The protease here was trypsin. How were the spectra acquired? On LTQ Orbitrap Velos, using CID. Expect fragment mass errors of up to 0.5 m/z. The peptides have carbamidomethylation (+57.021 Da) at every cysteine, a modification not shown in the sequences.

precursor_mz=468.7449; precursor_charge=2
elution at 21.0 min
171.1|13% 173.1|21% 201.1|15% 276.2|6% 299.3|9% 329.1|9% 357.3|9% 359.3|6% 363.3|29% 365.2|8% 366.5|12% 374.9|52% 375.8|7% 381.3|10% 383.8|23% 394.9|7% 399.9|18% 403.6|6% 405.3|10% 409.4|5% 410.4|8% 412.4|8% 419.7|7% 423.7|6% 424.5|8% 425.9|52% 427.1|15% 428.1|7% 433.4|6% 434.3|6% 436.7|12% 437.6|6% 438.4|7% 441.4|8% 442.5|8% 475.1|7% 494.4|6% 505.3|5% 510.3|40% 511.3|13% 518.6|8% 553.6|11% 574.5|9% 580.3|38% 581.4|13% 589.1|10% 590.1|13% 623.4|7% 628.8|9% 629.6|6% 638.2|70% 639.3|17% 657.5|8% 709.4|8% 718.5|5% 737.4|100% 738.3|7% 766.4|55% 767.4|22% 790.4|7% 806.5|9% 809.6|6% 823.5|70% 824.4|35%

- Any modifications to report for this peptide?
  No, there is none to report.

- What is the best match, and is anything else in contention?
  LGGESQFAK [firm, 99%]

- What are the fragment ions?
  171.1 is b2, 201.1 is y2-17, 357.3 is b4, 365.2 is y3, 383.8 is y7^2+, 412.4 is y8^2+, 580.3 is y5, 581.4 is y5 13C, 709.4 is y6, 766.4 is y7, 767.4 is y7 13C, 790.4 is b8, 806.5 is y8-17, 823.5 is y8, 824.4 is y8 13C

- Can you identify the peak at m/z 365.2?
  Peak m/z 365.2 -> y3: the last 3 residues (FAK), charge 1+.

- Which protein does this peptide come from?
  Maf-like protein (At5g66550, A0A1P8BDL4), residues 99 to 107 (not unique: other genes encoding it, 6).

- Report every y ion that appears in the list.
  y3, y5, y6, y7 and y8.